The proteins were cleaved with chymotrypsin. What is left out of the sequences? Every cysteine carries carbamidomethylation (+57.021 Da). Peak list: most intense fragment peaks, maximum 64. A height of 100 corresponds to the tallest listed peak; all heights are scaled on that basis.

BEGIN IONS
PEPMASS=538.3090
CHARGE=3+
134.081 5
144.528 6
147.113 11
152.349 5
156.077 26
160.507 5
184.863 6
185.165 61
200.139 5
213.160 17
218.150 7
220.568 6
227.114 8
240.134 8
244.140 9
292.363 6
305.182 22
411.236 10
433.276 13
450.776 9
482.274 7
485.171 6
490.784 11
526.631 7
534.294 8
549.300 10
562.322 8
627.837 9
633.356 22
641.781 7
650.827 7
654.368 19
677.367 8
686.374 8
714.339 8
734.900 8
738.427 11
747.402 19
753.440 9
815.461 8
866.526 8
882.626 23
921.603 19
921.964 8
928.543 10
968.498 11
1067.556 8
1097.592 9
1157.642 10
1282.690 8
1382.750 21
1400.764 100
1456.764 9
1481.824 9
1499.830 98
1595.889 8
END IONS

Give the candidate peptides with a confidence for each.
IVSRPGQKNAEKSAK (almost certain, 99%)

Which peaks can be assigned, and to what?
147.113 -> y1, 218.150 -> y2, 305.182 -> y3, 433.276 -> y4, 562.322 -> y5, 633.356 -> y6, 747.402 -> y7, 1400.764 -> y13, 1499.830 -> y14, 213.160 -> b2, 738.427 -> b7, 866.526 -> b8, 490.784 -> b9²⁺, 200.139 -> y2-H2O, 1382.750 -> y13-H2O, 1481.824 -> y14-H2O, 482.274 -> b9-NH3²⁺, 185.165 -> a2, 244.140 -> SR internal, 411.236 -> PGQK internal

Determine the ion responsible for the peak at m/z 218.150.
That peak, m/z 218.150, is y2: the last 2 residues (AK), charge 1+.

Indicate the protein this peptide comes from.
SRP54-type proteins GTP-binding domain-containing protein (CELE_F38A1.8, G4RYA5), residues 158 to 172.

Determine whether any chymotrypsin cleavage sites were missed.
No, none.

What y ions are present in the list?
y1, y2, y3, y4, y5, y6, y7, y13 and y14.